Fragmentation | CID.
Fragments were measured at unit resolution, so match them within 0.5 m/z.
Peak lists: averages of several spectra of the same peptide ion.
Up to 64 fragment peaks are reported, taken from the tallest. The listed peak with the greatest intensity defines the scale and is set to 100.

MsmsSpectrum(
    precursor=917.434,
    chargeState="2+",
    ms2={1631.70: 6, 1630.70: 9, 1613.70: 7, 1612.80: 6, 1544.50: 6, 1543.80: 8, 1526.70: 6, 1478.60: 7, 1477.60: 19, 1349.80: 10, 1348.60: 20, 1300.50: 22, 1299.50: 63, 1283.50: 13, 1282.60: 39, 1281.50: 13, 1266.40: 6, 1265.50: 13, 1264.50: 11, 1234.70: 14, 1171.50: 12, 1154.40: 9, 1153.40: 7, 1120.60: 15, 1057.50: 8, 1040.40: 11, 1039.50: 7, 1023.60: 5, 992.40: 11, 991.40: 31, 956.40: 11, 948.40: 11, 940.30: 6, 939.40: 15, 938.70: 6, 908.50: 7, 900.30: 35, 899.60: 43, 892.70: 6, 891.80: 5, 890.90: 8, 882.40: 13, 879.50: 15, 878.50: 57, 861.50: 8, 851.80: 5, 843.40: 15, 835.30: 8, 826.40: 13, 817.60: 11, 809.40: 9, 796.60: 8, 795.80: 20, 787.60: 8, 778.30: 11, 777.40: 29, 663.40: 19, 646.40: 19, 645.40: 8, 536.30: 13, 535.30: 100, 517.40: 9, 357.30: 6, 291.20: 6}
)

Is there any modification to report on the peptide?
No, none to report.

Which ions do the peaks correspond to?
291.20 [y3], 535.30 [y5], 663.40 [y6], 777.40 [y7], 878.50 [y8], 991.40 [y9], 1120.60 [y10], 1234.70 [y11], 1348.60 [y12], 1477.60 [y13], 795.80 [y14++], 357.30 [b3], 843.40 [b7], 956.40 [b8], 1057.50 [b9], 1171.50 [b10], 1299.50 [b11], 1543.80 [b13], 1630.70 [b14], 517.40 [y5-H2O], 645.40 [y6-H2O], 646.40 [y6-NH3], 861.50 [y8-NH3], 826.40 [b7-NH3], 939.40 [b8-NH3], 1039.50 [b9-H2O], 1040.40 [b9-NH3], 1153.40 [b10-H2O], 1154.40 [b10-NH3], 1281.50 [b11-H2O], 1282.60 [b11-NH3], 1526.70 [b13-NH3], 1612.80 [b14-H2O], 1613.70 [b14-NH3], 908.50 [precursor-H2O++], 536.30 [y5 M+1], 778.30 [y7 M+1], 879.50 [y8 M+1], 940.30 [b8-NH3 M+1], 992.40 [y9 M+1], 1283.50 [b11-NH3 M+1], 1300.50 [b11 M+1], 1478.60 [y13 M+1], 1631.70 [b14 M+1]

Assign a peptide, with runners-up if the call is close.
DQIENNELTNQPFSGK
Confidence in the match: secure, 99%

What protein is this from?
Probable U3 small nucleolar RNA-associated protein 11 (utp11, Q10106), residues 172 to 187.

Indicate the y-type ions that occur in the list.
y3, y5, y6, y7, y8, y9, y10, y11, y12, y13 and y14.

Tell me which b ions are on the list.
b3, b7, b8, b9, b10, b11, b13 and b14.